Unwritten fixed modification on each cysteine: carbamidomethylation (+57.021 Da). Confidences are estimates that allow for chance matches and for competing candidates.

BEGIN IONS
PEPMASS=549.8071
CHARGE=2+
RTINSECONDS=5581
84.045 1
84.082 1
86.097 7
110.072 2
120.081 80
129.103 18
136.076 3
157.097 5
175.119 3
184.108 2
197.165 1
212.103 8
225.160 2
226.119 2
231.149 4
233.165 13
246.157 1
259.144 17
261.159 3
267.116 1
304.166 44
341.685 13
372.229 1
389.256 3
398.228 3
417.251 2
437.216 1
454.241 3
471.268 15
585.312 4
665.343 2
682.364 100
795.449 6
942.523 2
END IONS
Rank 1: GVFLPNPQAR
ID confidence: 99%
Mods: none
Bond coverage: 7 of 9
Measured neutral mass: 1097.600 Da
Order not fixed by the main ion series: G1-V2, P7-Q8
Matched peaks:
- y1 +R, 175.119
- y2 +A, 246.157
- y4 +PQ, 471.268
- y5 +N, 585.312
- y6 +P, 682.364
- y6(2+), 341.685
- y7 +L, 795.449
- y7(2+), 398.228
- y8 +F, 942.523
- b2 +GV, 157.097
- b3 +F, 304.166
- b4 +L, 417.251
- y4-NH3, 454.241
- y6-NH3, 665.343
- a2, 129.103
- a4, 389.256
- internal PN-CO, 184.108
- internal PN, 212.103
- internal PQ, 226.119
- internal FL-CO, 233.165
- internal FL, 261.159
- internal PNPQ, 437.216
- Imm-Q-NH3, 84.045
- Imm-L/I, 86.097
- Imm-F, 120.081

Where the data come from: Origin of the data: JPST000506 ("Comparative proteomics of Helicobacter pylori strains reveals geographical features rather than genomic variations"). The sample: organism: Helicobacter pylori. enzyme=trypsin.